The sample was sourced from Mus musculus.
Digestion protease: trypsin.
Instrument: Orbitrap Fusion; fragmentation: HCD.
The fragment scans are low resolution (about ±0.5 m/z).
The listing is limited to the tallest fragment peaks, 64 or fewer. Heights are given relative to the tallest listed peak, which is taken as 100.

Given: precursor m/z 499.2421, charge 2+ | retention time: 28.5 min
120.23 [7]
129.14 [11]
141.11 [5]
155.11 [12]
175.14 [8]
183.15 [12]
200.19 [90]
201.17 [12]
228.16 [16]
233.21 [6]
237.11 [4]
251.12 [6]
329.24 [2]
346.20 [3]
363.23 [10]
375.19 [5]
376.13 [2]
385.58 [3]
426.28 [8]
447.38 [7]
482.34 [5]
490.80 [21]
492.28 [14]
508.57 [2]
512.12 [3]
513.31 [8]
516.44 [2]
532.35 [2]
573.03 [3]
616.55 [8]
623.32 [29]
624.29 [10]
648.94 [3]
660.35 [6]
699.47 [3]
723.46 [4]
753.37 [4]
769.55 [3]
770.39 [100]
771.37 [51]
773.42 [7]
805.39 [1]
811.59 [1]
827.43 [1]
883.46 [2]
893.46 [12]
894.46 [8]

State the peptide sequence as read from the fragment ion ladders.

The neutral mass of the precursor (m/z 499.2421, 2+) is 996.470 Da.

y series, reading in from the C-terminus, initial value water plus a proton (19.018):
y1 175.14: +156.12 = R
y3 363.23: +188.09 = a gap that may be G + M, or S + T (this step gives no order)
y4 492.28: +129.05 = E
y5 623.32: +131.04 = M
y6 770.39: +147.07 = F
y7 883.46: +113.07 = L/I
Final y -> MH+: 114.02 = N

The b ions, taken from the N-terminus, build up from a proton (1.007):
b2 228.16: +227.15 = a gap that may be A + R, or K/Q + V, or L/I + N (this step gives no order)
b3 375.19: +147.03 = F

Combined: NLFME(188.09 Da)R. These steps give only the mass of each gap. Leu and Ile weigh the same, so both are written L.

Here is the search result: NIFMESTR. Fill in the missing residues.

- ST: calculated 188.080, observed 188.09
Calculated mass 996.470 Da; observed 996.470 Da.

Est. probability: 99%
Interpreted peaks: 175.14 = y1, 363.23 = y3, 492.28 = y4, 623.32 = y5, 770.39 = y6, 883.46 = y7, 228.16 = b2, 375.19 = b3, 346.20 = y3-17, 753.37 = y6-17, 805.39 = b7-18, 200.19 = a2, 120.23 = F immonium, 624.29 = y5 isotope, 771.37 = y6 isotope